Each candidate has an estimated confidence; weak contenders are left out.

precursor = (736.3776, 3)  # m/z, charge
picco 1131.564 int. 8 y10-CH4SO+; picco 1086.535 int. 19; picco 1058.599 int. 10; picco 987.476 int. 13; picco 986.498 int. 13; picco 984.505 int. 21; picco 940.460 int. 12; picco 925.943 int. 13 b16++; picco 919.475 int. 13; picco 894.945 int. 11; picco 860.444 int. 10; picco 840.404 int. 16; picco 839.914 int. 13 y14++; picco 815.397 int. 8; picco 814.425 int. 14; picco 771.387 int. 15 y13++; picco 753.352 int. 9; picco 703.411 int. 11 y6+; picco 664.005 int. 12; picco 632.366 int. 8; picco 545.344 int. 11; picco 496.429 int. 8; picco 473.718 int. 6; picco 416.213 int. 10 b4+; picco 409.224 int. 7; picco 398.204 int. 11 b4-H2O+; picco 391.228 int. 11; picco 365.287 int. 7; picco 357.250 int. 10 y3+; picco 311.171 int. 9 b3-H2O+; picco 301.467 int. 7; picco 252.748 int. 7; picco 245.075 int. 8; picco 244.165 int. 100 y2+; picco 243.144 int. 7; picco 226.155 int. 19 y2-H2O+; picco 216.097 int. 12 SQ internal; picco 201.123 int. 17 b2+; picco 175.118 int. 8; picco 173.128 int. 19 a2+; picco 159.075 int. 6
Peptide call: LSQSLHAFKEM[Oxidation]TDAFQLPK - high
Modified residues: oxidation on M11 | Explained intensity: 49% | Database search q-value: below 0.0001 | Species: Bacillus atrophaeus | Observed mass: 2206.111 Da

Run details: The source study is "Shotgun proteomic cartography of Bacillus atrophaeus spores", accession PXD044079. Source species: Bacillus atrophaeus ATCC 9372. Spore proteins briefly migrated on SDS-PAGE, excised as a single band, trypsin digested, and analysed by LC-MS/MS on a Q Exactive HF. The sample: strain: ATCC 9372; material: spores; extract: SDS-PAGE single band, trypsin digest. Protein digestion was performed with trypsin. Measurements were performed with Q Exactive HF as the instrument.